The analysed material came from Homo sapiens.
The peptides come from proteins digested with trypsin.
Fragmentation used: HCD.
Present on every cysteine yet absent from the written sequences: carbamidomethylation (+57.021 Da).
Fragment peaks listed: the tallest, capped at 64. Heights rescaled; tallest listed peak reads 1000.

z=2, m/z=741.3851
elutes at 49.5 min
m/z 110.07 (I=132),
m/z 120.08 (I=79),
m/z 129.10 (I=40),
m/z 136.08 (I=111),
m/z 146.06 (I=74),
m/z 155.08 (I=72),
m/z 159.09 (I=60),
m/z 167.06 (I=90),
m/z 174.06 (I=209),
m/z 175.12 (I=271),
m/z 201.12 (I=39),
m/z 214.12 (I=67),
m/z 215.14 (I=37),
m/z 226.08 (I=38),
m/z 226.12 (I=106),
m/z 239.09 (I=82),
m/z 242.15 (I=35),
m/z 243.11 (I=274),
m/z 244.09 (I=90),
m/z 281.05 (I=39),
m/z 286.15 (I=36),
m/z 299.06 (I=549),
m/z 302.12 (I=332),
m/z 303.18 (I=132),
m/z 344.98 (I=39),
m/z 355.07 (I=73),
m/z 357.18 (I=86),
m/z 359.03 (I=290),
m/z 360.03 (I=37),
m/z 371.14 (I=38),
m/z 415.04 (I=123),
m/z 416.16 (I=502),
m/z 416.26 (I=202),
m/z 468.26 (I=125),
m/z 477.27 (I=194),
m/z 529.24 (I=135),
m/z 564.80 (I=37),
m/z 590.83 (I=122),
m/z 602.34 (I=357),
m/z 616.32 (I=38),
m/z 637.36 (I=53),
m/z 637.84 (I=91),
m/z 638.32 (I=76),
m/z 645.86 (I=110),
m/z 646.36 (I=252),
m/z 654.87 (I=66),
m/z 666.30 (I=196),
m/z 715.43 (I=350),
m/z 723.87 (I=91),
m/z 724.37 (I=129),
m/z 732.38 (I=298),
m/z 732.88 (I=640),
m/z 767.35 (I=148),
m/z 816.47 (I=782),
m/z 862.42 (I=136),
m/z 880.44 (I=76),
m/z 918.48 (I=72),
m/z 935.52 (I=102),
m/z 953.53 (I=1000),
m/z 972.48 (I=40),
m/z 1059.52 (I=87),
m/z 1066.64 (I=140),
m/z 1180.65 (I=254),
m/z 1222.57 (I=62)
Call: [Acetyl]-MQNLHTLWLQR, probability 99%
Bonds covered: 10 of 10
Source protein: Leucine-rich repeat-containing protein 39 (LRRC39, Q96DD0)
Species: Homo sapiens
Observed mass: 1480.756 Da
Explained peaks: 110.07 [imm H] | 146.06 [a1] | 159.09 [imm W] | 174.06 [b1] | 175.12 [y1] | 215.14 [int TL] | 242.15 [int LQ] | 243.11 [int QN] | 302.12 [b2] | 303.18 [y2] | 416.16 [b3] | 416.26 [y3] | 468.26 [y7-H2O^2] | 477.27 [y7^2] | 529.24 [b4] | 590.83 [y9^2] | 602.34 [y4] | 645.86 [y10-H2O^2] | 646.36 [y10-NH3^2] | 654.87 [y10^2] | 666.30 [b5] | 715.43 [y5] | 732.38 [precursor-H2O^2] | 732.88 [precursor-NH3^2] | 767.35 [b6] | 816.47 [y6] | 862.42 [b7-H2O] | 880.44 [b7] | 935.52 [y7-H2O] | 953.53 [y7] | 1180.65 [y9]